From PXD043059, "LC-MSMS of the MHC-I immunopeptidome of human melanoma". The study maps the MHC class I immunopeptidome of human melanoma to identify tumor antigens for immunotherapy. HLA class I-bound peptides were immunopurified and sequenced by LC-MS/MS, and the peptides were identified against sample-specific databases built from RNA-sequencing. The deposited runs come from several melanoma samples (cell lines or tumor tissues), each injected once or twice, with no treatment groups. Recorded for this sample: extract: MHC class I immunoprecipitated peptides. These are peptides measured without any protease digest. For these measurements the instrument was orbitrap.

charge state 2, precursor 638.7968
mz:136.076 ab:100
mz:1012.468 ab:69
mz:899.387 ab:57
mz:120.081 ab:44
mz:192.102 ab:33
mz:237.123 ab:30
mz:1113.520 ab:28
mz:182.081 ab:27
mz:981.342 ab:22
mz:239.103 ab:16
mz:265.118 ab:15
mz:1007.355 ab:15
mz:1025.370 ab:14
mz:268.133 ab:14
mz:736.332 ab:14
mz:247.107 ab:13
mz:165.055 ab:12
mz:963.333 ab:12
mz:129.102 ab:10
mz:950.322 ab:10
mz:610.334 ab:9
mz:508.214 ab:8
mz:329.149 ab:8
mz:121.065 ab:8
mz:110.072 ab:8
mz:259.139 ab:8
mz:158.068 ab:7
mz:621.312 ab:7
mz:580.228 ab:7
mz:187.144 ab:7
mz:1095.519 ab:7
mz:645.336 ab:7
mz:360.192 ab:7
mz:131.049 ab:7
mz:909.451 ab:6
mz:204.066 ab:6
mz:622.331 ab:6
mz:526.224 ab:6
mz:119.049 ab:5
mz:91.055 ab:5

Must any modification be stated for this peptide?
Modifications to report: none.

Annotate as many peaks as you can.
182.081 [y1]; 239.103 [y2]; 580.228 [y5]; 736.332 [y6]; 899.387 [y7]; 1012.468 [y8]; 1113.520 [y9]; 265.118 [b2]; 909.451 [b7]; 1095.519 [b9]; 247.107 [b2-H2O]; 360.192 [b3-H2O]; 237.123 [a2]; 136.076 [immonium Y]

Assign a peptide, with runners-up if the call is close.
1. YTIYRPDEGY, 99%